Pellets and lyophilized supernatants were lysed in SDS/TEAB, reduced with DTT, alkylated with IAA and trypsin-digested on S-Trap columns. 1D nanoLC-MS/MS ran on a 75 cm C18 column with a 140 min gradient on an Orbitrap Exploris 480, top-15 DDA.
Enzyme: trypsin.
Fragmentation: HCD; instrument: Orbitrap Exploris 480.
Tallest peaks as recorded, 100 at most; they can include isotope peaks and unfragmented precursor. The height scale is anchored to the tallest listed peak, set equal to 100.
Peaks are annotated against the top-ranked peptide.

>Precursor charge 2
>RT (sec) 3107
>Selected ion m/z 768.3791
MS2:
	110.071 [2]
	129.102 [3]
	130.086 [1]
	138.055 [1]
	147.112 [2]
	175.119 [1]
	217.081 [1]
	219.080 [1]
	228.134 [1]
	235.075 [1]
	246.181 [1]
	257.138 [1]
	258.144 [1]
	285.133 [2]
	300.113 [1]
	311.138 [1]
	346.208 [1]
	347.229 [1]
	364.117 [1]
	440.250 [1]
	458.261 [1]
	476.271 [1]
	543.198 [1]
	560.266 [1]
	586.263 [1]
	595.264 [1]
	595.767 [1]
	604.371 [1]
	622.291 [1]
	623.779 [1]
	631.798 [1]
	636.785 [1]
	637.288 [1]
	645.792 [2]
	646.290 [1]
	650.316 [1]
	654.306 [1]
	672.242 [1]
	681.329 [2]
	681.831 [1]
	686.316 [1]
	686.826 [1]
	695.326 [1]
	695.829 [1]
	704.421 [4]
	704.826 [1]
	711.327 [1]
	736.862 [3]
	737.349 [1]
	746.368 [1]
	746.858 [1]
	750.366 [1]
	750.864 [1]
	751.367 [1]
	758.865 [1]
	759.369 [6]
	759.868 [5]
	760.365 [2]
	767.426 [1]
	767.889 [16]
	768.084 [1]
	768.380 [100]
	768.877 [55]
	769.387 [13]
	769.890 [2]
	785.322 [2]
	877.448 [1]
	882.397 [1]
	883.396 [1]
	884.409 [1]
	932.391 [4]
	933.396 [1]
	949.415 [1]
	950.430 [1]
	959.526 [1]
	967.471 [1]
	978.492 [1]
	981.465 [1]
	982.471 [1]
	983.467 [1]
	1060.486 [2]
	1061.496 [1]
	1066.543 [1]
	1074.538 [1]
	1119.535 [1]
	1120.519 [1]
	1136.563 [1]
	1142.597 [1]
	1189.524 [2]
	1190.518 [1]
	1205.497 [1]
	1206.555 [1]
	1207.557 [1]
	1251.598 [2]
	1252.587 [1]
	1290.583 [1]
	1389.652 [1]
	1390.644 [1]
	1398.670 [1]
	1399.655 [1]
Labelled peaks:
ion	m/z
y1+	147.112
y2+	246.181
y3+	347.229
y4+	476.271
y5+	604.371
b2+	300.113
b4+	543.198
b5+	672.242
b6+	785.322
b7+	932.391
b8+	1060.486
b9+	1189.524
b9++	595.264
b10+	1290.583
b10++	645.792
b11+	1389.652
b11++	695.326
y1-H2O+	129.102
y1-NH3+	130.086
y4-H2O+	458.261
b9-H2O++	586.263
b10-H2O++	636.785
b11-H2O++	686.316
precursor-H2O++	759.369
precursor++	768.380
b9++ isotope	595.767
b10-H2O++ isotope	637.288
b10++ isotope	646.290
b11++ isotope	695.829
precursor-H2O++ isotope	759.868
precursor-H2O++ 2nd isotope	760.365
precursor++ isotope	768.877
b7+ isotope	933.396
b8+ isotope	1061.496
b9+ isotope	1190.518
b11+ isotope	1390.644
Top hit: C[Pyro-carbamidomethyl]RNEELFKETVK
Confidence: 0.75
Other contenders: -